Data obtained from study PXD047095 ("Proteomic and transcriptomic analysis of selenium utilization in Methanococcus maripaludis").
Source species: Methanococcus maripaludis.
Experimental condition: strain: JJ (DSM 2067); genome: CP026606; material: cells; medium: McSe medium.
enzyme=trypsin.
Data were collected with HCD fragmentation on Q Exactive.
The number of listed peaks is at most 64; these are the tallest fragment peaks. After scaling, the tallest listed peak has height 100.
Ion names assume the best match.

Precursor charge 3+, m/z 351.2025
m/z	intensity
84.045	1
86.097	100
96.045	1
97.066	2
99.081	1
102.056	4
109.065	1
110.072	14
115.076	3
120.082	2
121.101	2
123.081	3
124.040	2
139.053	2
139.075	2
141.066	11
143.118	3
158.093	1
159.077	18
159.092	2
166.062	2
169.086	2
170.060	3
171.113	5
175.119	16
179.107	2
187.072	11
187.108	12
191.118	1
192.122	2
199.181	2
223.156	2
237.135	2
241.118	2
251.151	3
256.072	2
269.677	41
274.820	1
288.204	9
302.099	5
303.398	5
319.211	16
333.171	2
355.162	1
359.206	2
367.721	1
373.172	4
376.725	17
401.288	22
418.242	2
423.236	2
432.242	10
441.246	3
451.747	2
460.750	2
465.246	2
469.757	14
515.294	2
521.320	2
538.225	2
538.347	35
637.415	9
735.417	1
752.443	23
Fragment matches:
| m/z | ion |
|---|---|
| 175.119 | y1+ +R |
| 288.204 | y2+ +L |
| 401.288 | y3+ +L |
| 538.347 | y4+ +H |
| 269.677 | y4++ |
| 637.415 | y5+ +V |
| 319.211 | y5++ |
| 752.443 | y6+ +D |
| 376.725 | y6++ |
| 441.246 | y7++ +E |
| 469.757 | y8++ +G |
| 171.113 | b2+ +LG |
| 158.093 | y1-NH3+ |
| 521.320 | y4-NH3+ |
| 735.417 | y6-NH3+ |
| 367.721 | y6-H2O++ |
| 432.242 | y7-H2O++ |
| 460.750 | y8-H2O++ |
| 143.118 | a2+ |
| 159.077 | int(GE-CO) |
| 187.072 | int(GE) |
| 223.156 | int(HL-CO) |
| 237.135 | int(VH) |
| 251.151 | int(HL) |
| 302.099 | int(GED) |
| 465.246 | int(DVHL) |
| 84.045 | imm(E-H2O) |
| 86.097 | imm(L/I) |
| 102.056 | imm(E) |
| 110.072 | imm(H) |
Call: LGEDVHLLR, 0.99
Modified residues: none
Chemical formula: C46H78N14O14
Monoisotopic mass: 1050.5822 Da
Precursor error: +3.3 ppm
Bonds covered: 8 of 8
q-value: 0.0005
Order taken from the database: none